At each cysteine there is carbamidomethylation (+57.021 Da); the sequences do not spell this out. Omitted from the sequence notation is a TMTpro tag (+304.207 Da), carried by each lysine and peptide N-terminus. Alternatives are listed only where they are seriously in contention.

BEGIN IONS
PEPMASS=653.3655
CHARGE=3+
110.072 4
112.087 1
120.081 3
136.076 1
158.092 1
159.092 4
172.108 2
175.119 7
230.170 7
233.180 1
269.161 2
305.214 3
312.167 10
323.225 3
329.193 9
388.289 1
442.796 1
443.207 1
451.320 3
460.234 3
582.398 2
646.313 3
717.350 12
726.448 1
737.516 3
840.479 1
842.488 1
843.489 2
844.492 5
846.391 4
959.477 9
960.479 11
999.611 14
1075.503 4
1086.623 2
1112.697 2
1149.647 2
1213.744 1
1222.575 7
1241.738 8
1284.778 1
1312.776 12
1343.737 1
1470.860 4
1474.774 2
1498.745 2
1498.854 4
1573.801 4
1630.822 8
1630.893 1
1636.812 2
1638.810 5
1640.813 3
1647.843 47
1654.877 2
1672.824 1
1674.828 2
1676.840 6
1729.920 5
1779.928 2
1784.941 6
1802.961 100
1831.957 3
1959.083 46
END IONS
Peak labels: y1 +R at 175.12 | y3 +PG at 329.19 | y4 +M at 460.23 | y5 +W at 646.31 | y6 +A at 717.35 | y7 +E at 846.39 | y8 +I at 959.48 | b1 +K at 737.52 | b2++ +F at 442.80 | b3 +D at 999.61 | b4 +I at 1112.70 | b5 +E at 1241.74 | b6 +A at 1312.78 | b7 +W at 1498.85 | y1-NH3 at 158.09 | y3-NH3 at 312.17 | y4-NH3 at 443.21 | a5 at 1213.74 | a6 at 1284.78 | a7 at 1470.86 | immonium R-NH3 at 112.09 | immonium F at 120.08 | immonium W at 159.09 | whole tag at 305.21
Proposed sequence: KFDIEAWMPGR [firm, 99%]
PTMs: only the fixed ones
Elemental formula: C78[13C]14H142N18[15N]4O22S
Calculated monoisotopic mass: 1957.0741 Da
Precursor mass error: +0.3 ppm
Share of listed intensity explained: 28%
Protein: serine--tRNA ligase (SARS2, A0A9F2R4F0)
Residues: 328-338
Observed mass: 1957.075 Da
Order not shown by the fragments: P9-G10

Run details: The material is from Python bivittatus. Recorded for this sample: material: heart ventricle tissue; mixed: pooled feeding timepoints (TMT multiplex). Digestion was done with trypsin. Run on Q Exactive HF-X. Where isotope peaks gave a fragment's charge, it was converted to its singly charged m/z.